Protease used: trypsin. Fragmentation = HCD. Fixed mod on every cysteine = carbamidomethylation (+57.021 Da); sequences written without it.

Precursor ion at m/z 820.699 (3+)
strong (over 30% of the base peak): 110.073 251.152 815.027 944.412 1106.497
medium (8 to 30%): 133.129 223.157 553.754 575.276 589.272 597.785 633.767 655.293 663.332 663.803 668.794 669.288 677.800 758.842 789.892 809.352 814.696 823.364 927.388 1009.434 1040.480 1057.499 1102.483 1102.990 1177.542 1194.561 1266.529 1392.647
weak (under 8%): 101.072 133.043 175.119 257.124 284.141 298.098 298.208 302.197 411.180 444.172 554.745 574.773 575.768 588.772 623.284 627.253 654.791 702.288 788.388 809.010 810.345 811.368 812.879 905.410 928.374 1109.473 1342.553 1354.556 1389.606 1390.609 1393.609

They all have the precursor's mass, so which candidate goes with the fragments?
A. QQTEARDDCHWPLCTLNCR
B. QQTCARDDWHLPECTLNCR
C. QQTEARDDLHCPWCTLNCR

C, namely QQTEARDDLHCPWCTLNCR.

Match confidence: secure, 99%
Fragment assignments: 1106.497 [y8]; 815.027 [p-17^3]; 110.073 [Imm-H]; 251.152 [LH internal]; 944.412 [b8]; 677.800 [b11^2]; 553.754 [y8^2]; 223.157 [LH-28 internal]; 814.696 [p-18^3]; 1266.529 [y9]; 823.364 [y6]; 597.785 [b10^2]; 1057.499 [b9]; 669.288 [b11-17^2]; 589.272 [b10-17^2]; 1194.561 [b10]; 633.767 [y9^2]; 1102.990 [y17^2 isotope]; 1040.480 [b9-17]; 663.332 [y5]; 927.388 [b8-17]; 758.842 [y11^2]; 1009.434 [y7]; 1102.483 [y17^2]; 1177.542 [b10-17]; 668.794 [b11-18^2]; 588.772 [b10-18^2]; 133.043 [Imm-C(cam)]; 284.141 [PW internal]; 811.368 [b7-18]; 702.288 [y10^2]; 298.098 [HC internal]; 444.172 [CPW internal]; 101.072 [a1]; 257.124 [b2]; 175.119 [y1]